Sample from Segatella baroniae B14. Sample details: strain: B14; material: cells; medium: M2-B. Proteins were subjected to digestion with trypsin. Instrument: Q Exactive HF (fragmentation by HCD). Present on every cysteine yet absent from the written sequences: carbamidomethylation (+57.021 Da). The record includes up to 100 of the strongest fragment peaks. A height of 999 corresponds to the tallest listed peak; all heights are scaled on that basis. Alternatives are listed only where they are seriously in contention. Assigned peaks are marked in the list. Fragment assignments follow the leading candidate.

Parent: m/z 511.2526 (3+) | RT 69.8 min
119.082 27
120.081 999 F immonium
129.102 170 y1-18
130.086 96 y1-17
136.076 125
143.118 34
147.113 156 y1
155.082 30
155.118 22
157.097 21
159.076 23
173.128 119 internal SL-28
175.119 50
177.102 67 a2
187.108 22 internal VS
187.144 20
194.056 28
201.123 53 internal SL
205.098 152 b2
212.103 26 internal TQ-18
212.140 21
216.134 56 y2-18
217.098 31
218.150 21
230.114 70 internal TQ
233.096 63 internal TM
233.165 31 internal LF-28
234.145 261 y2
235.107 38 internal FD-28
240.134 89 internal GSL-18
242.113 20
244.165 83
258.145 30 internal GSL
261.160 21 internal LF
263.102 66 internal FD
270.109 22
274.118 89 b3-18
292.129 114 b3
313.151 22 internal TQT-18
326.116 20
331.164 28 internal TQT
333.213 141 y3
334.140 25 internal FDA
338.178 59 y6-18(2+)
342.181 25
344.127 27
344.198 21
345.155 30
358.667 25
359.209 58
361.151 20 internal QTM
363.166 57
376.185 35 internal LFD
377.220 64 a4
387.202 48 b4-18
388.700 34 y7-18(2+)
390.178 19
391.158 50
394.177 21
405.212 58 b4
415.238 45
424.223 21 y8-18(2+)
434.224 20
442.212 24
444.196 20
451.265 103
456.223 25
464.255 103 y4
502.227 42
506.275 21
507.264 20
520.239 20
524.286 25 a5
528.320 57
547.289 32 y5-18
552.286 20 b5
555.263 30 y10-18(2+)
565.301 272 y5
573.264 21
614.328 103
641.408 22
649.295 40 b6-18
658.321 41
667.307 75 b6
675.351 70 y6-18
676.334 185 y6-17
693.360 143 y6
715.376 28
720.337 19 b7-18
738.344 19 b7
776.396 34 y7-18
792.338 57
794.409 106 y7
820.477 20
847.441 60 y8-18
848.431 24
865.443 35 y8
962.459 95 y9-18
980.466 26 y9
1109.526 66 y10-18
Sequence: FGSLFDATQTMVSK
Reliability: 0.99
Elemental formula: C68H106N16O22S; Monoisotopic mass: 1530.7388 Da; Precursor mass error: -1.9 ppm; Source protein: Glyceraldehyde-3-phosphate dehydrogenase (gap, D8DZJ1); Protein positions: 294-307; Species: Segatella baroniae; Precursor neutral mass: 1530.736 Da